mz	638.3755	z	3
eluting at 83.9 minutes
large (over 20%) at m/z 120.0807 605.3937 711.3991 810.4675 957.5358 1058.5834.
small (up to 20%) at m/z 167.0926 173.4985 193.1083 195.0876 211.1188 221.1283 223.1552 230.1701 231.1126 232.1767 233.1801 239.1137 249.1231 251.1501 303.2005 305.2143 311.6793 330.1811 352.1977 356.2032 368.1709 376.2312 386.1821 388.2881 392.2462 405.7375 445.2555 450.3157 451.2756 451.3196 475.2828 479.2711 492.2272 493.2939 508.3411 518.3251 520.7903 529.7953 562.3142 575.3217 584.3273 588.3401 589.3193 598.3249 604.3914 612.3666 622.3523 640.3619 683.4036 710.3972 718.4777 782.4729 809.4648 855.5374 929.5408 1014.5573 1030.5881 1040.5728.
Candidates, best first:
1) [TMTpro]-STFAVFTHLPGK[TMTpro] (99%)
Mass error: -1.1 ppm | Matched intensity: 83% | Backbone bonds with an ion: 11 of 11 | From protein: Exocyst complex component (Exoc6b, A0ABK0M2U2) | Position in protein: 650-661 | Taxon: Rattus norvegicus | Residues the ladder does not order: none
Fragment matches:
- y1 +K[TMTpro], 451.3196
- y2 +G, 508.3411
- y3 +P, 605.3937
- y3 2+, 303.2005
- y4 +L, 718.4777
- y5 +H, 855.5374
- b1 +[TMTpro]-S, 392.2462
- b2 +T, 493.2939
- b3 +F, 640.3619
- b4 +A, 711.3991
- b5 +V, 810.4675
- b6 +F, 957.5358
- b7 +T, 1058.5834
- b8 2+ +H, 598.3249
- b2-H2O, 475.2828
- b3-H2O, 622.3523
- b7-H2O, 1040.5728
- b8-H2O 2+, 589.3193
- a3, 612.3666
- a4, 683.4036
- a5, 782.4729
- a6, 929.5408
- a7, 1030.5881
- int(TH-CO), 211.1188
- int(TF-CO), 221.1283
- int(HL-CO), 223.1552
- int(TF-H2O), 231.1126
- int(TH), 239.1137
- int(TF), 249.1231
- int(HL), 251.1501
- int(THL), 352.1977
- int(FTH-H2O), 368.1709
- int(FTH), 386.1821
- imm(F), 120.0807
- tag ion, 305.2143

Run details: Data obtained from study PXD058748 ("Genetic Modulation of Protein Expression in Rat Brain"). Sampled organism(s): Rattus norvegicus. The enzyme used for digestion was trypsin. These are HCD spectra acquired on Orbitrap Fusion.